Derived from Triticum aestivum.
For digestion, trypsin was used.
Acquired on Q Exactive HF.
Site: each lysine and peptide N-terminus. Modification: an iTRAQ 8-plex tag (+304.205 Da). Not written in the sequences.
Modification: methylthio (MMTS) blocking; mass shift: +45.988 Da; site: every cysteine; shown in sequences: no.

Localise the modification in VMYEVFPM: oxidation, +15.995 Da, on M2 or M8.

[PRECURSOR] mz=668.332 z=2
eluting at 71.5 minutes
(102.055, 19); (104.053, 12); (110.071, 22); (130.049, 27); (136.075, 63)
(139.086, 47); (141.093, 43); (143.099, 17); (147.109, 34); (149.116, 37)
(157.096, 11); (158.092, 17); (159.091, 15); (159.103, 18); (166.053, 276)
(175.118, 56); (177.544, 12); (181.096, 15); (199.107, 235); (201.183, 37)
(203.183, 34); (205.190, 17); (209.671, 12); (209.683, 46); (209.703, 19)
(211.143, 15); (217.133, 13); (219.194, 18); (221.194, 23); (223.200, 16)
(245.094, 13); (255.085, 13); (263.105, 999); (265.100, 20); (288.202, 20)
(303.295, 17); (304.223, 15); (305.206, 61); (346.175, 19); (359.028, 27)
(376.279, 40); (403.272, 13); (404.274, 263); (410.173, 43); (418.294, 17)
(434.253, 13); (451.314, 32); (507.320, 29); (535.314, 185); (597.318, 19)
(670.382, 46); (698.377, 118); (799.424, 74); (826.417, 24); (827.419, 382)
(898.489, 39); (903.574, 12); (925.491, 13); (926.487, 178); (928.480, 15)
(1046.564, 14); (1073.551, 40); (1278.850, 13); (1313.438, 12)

M8 accounts for y1 at 166.053, y2 at 263.105 and b4 at 827.419, which M2 cannot do. Site assignment: M8 (VMYEVFPM(+15.99)).

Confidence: confident, 99%
Fragment annotation: immonium E 102.055 | immonium M 104.053 | immonium Y 136.075 | y1 166.053 | y2-CH4SO 199.107 | y2-H2O 245.094 | y2 263.105 | y3-CH4SO 346.175 | a1 376.279 | b1 404.274 | y3 410.173 | a2 507.320 | b2 535.314 | a3 670.382 | b3 698.377 | a4 799.424 | b4 827.419 | a5 898.489 | b5 926.487 | b6 1073.551